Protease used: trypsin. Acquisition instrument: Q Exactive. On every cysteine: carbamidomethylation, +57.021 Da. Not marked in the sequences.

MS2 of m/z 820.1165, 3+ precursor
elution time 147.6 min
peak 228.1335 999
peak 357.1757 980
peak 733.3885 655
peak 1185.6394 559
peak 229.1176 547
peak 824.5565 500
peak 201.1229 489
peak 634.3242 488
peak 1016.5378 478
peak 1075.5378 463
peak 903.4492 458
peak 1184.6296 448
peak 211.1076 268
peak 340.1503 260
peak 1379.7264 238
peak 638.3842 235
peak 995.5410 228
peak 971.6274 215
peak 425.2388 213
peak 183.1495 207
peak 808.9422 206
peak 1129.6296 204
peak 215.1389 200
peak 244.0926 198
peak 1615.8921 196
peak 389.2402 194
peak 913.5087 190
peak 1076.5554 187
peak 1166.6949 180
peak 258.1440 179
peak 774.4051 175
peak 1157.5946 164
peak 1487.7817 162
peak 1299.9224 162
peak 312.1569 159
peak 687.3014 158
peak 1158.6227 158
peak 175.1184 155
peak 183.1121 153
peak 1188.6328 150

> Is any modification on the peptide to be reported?
No, nothing to report.

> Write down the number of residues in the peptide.
The peptide has 21 residues.

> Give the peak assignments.
201.1229 [int(ID-CO)], 211.1076 [b2-NH3], 228.1335 [b2], 229.1176 [int(ID)], 244.0926 [int(NE)], 258.1440 [y2-H2O], 340.1503 [b3-NH3], 357.1757 [b3], 389.2402 [y3], 634.3242 [y5], 638.3842 [int(PIKGEL)], 733.3885 [y6], 913.5087 [y16(2+)], 1075.5378 [y9], 1188.6328 [y10], 1487.7817 [y13], 1615.8921 [y14]

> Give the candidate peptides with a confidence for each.
LNEIYPIKGELIDNLVNMLEK
Match confidence: secure

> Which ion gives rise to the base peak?
What appears at m/z 228.1335 is b2, namely the first 2 residues (LN), charge 1+.

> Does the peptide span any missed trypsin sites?
n = 1; after K8.